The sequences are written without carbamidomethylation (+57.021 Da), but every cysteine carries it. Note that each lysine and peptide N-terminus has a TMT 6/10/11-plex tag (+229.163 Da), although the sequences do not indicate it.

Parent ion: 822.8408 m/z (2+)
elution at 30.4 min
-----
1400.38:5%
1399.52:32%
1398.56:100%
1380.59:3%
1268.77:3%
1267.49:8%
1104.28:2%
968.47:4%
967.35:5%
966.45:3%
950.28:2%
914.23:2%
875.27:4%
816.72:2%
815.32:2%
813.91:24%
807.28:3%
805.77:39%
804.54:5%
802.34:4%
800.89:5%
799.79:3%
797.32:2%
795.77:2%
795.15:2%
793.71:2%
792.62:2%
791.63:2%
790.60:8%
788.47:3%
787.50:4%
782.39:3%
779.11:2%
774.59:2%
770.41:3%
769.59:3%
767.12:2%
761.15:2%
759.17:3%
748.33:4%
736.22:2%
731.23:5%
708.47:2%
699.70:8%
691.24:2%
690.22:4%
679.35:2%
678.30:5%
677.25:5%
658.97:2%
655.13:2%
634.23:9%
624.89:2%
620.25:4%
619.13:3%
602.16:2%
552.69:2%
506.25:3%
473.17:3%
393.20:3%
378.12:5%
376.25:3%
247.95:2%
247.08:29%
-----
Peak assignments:
ion	m/z
y2+	247.08
y3+	378.12
b3+	602.16
b4+	731.23
b6+	875.27
b10+	1267.49
b11+	1398.56
b11-H2O+	1380.59
prec-H2O++	813.91
b11+ isotope	1399.52
Leading candidate: EDQEGSGGDYMPM, probability 0.99
Formula: C64[13C]4H102N15[15N]O27S2; Calculated monoisotopic mass: 1643.6646 Da; Explained intensity: 51%; Cleavages seen: 5 of 12; Species: Homo sapiens; Measured neutral mass: 1643.667 Da; Peptide ends: one end was not made by the enzyme

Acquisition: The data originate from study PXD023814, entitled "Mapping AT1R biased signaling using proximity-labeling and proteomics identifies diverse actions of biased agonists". The sample comes from Homo sapiens. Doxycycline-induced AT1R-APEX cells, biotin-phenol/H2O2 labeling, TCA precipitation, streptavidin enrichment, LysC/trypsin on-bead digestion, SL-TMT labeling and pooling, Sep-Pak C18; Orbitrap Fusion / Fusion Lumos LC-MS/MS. The digesting enzyme was trypsin. The technique used to fragment the peptides was CID. MS2 resolution: low (0.5 m/z tolerance).